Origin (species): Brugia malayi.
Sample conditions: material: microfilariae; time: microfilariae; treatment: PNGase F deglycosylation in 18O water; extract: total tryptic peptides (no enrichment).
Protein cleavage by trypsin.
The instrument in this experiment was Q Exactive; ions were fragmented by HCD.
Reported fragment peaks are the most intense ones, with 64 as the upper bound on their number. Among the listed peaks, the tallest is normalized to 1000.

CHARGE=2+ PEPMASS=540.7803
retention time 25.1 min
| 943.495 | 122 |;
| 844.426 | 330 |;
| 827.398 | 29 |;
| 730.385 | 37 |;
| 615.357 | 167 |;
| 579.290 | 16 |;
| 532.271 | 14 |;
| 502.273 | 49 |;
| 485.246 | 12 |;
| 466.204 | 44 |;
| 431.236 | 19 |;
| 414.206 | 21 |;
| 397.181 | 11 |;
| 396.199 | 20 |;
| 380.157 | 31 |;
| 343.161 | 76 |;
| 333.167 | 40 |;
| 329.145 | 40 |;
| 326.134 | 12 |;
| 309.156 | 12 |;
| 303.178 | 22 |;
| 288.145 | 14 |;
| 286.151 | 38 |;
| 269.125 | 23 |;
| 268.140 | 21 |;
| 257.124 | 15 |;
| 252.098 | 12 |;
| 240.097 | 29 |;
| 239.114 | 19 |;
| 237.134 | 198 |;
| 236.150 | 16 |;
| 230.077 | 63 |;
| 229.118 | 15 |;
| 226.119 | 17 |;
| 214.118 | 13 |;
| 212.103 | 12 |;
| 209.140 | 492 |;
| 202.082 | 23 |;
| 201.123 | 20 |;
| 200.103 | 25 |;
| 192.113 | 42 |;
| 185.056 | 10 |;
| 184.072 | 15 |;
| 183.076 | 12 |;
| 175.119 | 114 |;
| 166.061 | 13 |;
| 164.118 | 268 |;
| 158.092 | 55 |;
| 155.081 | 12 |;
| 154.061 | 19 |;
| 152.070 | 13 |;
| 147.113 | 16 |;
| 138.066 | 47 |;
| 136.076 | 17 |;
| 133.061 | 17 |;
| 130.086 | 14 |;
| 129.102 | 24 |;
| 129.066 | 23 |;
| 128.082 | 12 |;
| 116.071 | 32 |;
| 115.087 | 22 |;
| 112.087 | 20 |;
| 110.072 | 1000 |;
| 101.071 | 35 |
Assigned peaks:
- imm(H), 110.072
- a2, 209.140
- y7, 844.426
- b2, 237.134
- y5, 615.357
- y8, 943.495
- y1, 175.119
- int(NDL), 343.161
- int(ND), 230.077
- y1-NH3, 158.092
- y4, 502.273
- b4, 466.204
- int(VND), 329.145
- b3-H2O, 333.167
- y2-NH3, 286.151
- y6, 730.385
- imm(Q), 101.071
- y7-NH3, 827.398
- int(AQ), 200.103
- int(ND-CO), 202.082
- y2, 303.178
- y3-NH3, 414.206
- imm(R-NH3), 112.087
- int(DL-CO), 201.123
- y3, 431.236
- b5, 579.290
- int(DL), 229.118
- int(QQ), 257.124
- p-NH3++, 532.271
- int(VN), 214.118
- y4-NH3, 485.246
Assignment: HVNDLAQQR (high)
Modifications: none
Elemental formula: C44H73N17O15
Calculated monoisotopic mass: 1079.5472 Da
Error: -1.1 ppm
Cleavages seen: 8 of 8
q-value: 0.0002
Neutral mass: 1079.546 Da